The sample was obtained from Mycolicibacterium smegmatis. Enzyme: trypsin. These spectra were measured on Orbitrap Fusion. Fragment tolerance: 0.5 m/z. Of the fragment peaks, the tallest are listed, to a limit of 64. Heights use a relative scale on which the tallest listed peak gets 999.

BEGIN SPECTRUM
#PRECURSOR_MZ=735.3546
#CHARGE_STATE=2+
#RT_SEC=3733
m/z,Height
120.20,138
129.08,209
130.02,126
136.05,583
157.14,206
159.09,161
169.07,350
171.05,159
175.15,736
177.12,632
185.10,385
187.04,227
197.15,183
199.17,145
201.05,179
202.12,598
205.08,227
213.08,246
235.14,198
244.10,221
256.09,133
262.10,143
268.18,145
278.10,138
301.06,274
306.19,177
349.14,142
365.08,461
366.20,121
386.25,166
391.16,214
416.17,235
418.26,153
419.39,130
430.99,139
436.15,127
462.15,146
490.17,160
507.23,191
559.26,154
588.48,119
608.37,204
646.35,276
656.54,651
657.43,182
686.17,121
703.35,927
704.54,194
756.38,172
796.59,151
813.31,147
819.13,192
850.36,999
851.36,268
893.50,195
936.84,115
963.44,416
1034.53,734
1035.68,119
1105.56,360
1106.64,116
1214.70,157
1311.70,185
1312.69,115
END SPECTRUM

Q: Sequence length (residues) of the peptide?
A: Its length is 14 residues.

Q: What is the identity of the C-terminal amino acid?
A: The residue is arginine (R).

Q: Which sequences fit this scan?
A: SNYAALFGPTTGDR [confident, 99%]

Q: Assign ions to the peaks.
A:
120.20	imm F
136.05	imm Y
157.14	y1-H2O
175.15	y1
185.10	b2-NH3
202.12	b2
365.08	b3
366.20	b3 isotope
418.26	b4-H2O
436.15	b4
490.17	b5-NH3
507.23	b5
646.35	y6
703.35	y7
704.54	y7 isotope
850.36	y8
851.36	y8 isotope
893.50	a9
963.44	y9
1034.53	y10
1035.68	y10 isotope
1105.56	y11
1106.64	y11 isotope